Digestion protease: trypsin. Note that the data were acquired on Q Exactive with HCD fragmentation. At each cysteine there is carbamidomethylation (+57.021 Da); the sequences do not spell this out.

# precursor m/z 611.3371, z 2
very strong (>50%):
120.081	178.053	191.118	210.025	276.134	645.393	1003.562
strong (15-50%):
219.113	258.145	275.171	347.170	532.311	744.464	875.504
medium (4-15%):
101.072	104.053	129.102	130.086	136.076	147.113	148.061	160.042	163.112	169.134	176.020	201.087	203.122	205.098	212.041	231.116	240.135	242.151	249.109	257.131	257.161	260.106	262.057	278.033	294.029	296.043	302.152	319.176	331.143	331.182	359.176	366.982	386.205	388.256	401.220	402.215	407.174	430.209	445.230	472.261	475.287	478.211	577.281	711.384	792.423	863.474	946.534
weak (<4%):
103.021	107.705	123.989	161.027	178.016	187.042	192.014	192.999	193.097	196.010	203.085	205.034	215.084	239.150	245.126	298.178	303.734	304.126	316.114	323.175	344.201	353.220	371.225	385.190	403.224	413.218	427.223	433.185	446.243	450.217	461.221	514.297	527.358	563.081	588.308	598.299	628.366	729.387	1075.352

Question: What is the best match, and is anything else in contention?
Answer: {"AFGAMVIGSIQK": "99%"}

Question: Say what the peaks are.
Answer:
y1 147.11
y2 275.17
y3 388.26
y4 475.29
y5 532.31
y6 645.39
y7 744.46
y8 875.50
y9 946.53
y10 1003.56
b2 219.11
b3 276.13
b4 347.17
b5 478.21
b6 577.28
y1-H2O 129.10
y1-NH3 130.09
y2-H2O 257.16
y2-NH3 258.15
y3-NH3 371.23
y5-H2O 514.30
y6-NH3 628.37
a2 191.12
a4 319.18
a5 450.22
int(AM) 203.09
int(MV-CO) 203.12
int(FG) 205.10
int(MV) 231.12
int(IQ) 242.15
int(GAM) 260.11
int(AMV) 302.15
int(MVI) 344.20
int(GAMV) 359.18
int(GSIQ) 386.21
int(MVIG) 401.22
int(FGAM) 407.17
Q immonium 101.07
M immonium 104.05
F immonium 120.08